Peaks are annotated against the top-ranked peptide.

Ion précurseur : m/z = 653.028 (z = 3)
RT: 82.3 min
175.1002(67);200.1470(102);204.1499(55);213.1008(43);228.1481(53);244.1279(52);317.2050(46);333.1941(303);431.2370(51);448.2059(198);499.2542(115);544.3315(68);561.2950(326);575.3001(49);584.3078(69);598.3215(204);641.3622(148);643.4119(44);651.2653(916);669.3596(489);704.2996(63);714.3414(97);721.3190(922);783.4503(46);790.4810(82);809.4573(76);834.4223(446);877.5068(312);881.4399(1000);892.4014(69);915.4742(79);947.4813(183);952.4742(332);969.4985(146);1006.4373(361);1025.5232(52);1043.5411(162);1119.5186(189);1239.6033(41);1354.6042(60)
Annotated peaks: y5 544.3315, y6 643.4119, y7 790.4810, y8 877.5068, b4 499.2542, b5 598.3215, b6 669.3596, b8 881.4399, b9 952.4742, b11 2+ 584.3078, b11-H2O 2+ 575.3001
Best candidate: [+57.0215]-VRGEVAPDAKSFVLNLGK (confidence 0.25); alternatively VRGE[+57.0215]VAPDAKSFVLNLGK (confidence 0.10)
Same sequence; the site is what is uncertain.
Neutral mass: 1956.062 Da

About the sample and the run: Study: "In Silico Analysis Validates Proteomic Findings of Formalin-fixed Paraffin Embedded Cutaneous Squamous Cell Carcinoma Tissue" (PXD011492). The sample comes from Homo sapiens. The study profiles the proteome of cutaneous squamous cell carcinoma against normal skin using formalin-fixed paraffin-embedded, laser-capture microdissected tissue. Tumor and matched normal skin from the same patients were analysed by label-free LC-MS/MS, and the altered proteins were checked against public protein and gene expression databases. Conditions of this sample: material: skin tissue, formalin-fixed paraffin-embedded, laser-capture microdissected; clinical group: cutaneous squamous cell carcinoma tumor. Digestion of the proteins employed trypsin. Instrument = LTQ Orbitrap.